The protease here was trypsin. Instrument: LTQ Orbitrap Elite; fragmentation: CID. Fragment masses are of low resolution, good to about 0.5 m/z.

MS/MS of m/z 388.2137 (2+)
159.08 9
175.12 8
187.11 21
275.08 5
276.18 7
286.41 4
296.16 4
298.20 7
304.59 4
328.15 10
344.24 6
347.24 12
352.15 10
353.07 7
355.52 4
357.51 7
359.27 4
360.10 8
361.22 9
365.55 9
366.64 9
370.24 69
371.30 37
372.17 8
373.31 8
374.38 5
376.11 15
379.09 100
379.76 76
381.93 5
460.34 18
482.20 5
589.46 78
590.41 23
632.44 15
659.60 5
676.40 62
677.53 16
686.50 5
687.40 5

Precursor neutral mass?
Multiplying (m/z − 1.00728) by 2 gives a neutral mass of 774.413 Da.

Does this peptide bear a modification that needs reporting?
No, there is none to report.

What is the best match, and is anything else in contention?
VSELAEK (confident)

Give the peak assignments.
379.09 p-H2O^2, 589.46 y5, 676.40 y6, 590.41 y5 13C, 187.11 b2, 460.34 y4, 677.53 y6 13C, 347.24 y3, 159.08 a2, 276.18 y2, 298.20 b3-H2O, 482.20 b5-H2O

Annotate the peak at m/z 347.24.
m/z 347.24 = y3; the last 3 residues (AEK), charge 1+.

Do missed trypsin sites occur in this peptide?
Zero.

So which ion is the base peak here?
The ion observed at m/z 379.09 is p-H2O^2. It represents the whole peptide after loss of water.

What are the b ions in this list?
b2.